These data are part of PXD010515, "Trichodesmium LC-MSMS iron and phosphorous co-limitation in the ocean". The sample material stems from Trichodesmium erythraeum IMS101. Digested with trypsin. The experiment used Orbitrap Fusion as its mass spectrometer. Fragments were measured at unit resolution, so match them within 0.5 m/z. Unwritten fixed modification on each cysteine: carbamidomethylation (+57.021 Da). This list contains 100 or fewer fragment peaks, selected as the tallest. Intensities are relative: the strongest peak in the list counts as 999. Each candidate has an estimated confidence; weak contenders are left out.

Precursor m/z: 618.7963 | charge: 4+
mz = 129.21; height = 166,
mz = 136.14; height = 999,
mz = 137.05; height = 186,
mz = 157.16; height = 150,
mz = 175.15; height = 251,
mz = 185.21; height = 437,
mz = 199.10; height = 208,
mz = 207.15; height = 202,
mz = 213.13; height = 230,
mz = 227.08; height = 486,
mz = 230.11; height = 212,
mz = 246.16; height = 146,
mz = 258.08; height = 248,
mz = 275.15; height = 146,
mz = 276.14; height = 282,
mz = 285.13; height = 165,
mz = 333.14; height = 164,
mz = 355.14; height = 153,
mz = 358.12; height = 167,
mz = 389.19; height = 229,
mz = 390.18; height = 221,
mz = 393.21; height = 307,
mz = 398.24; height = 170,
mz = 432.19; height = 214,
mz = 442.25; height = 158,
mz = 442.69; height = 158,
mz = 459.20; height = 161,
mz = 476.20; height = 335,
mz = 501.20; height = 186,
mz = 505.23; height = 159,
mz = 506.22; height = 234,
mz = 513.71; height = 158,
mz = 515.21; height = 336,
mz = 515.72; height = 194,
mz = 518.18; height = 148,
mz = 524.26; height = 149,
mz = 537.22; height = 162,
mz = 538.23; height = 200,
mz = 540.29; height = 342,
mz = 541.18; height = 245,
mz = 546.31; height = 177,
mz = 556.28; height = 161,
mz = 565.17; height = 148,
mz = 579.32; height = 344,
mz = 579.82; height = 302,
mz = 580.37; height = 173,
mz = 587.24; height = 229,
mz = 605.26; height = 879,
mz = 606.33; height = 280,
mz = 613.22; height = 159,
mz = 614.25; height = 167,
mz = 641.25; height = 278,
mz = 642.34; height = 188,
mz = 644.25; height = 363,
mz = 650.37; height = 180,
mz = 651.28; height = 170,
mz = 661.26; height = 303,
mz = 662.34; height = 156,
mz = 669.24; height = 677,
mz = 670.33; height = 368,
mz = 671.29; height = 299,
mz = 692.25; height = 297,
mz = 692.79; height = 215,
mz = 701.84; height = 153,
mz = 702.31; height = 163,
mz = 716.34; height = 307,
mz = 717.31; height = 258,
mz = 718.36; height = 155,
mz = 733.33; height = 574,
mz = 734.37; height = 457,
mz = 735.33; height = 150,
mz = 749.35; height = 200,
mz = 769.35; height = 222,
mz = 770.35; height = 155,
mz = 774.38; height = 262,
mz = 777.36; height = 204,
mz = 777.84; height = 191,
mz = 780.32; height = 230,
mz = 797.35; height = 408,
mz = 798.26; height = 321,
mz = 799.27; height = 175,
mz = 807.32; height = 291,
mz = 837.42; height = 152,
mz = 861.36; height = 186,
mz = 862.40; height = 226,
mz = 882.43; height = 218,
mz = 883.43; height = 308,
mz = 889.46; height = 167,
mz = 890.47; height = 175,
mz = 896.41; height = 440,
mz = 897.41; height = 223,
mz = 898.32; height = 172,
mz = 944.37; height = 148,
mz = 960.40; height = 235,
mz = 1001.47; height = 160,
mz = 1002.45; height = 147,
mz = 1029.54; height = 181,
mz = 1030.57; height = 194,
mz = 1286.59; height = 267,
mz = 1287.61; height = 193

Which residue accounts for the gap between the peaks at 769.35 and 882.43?
The spacing comes out at 113.08. That corresponds to leucine or isoleucine (L/I), residue mass 113.08.

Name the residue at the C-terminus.
R, arginine.

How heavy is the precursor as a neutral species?
First m/z − 1.00728, then × 4: 2471.156 Da.

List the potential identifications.
IKDHFQLFQEPEYQEM(ox)FAR
P(correct): 0.99

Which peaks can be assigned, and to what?
  136.14 imm(Y)
  175.15 y1
  246.16 y2
  393.21 y3
  476.20 b4-H2O
  515.21 b8++
  540.29 y4
  579.32 b9++
  641.25 b5
  644.25 b10++
  669.24 y5
  670.33 y5 isotope
  692.25 b11++
  769.35 b6
  780.32 y6-NH3
  797.35 y6
  882.43 b7
  960.40 y7
  1029.54 b8
  1286.59 b10
  1287.61 b10 isotope

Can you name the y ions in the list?
y1, y2, y3, y4, y5, y6 and y7.

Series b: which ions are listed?
b5, b6, b7, b8, b9, b10 and b11.

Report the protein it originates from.
Nitrogenase molybdenum-iron protein beta chain (nifK, O84930), residues 8 to 26.

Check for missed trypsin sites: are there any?
Cleavage was missed after K2, for a total of 1.